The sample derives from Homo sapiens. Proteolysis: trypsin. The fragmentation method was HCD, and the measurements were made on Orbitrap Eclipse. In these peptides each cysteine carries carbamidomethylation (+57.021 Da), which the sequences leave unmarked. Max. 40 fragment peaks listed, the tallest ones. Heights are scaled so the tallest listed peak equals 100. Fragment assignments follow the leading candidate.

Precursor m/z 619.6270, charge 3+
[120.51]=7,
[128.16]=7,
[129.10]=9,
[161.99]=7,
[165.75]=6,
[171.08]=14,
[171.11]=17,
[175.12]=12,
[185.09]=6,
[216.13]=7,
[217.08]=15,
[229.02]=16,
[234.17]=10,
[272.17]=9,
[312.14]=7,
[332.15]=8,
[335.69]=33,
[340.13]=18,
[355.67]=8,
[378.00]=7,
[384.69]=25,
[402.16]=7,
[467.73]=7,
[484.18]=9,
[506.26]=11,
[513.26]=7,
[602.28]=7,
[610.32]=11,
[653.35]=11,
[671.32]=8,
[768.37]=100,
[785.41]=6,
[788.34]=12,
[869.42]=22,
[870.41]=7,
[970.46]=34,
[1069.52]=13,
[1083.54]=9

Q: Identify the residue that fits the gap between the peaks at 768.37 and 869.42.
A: The gap is 101.05, which matches threonine (T), residue mass 101.05.

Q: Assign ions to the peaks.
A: 175.12 (y1 +R) | 513.26 (y4 +SNH) | 671.32 (y6 +GT) | 768.37 (y7 +P) | 384.69 (y7²⁺) | 869.42 (y8 +T) | 217.08 (b2 +TD) | 402.16 (b4 +NA) | 788.34 (b8) | 171.11 (int VA)

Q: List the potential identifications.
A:
* TDNASEVAVTTPGTSNHR, confident

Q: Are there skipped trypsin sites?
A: Missed cleavages: none.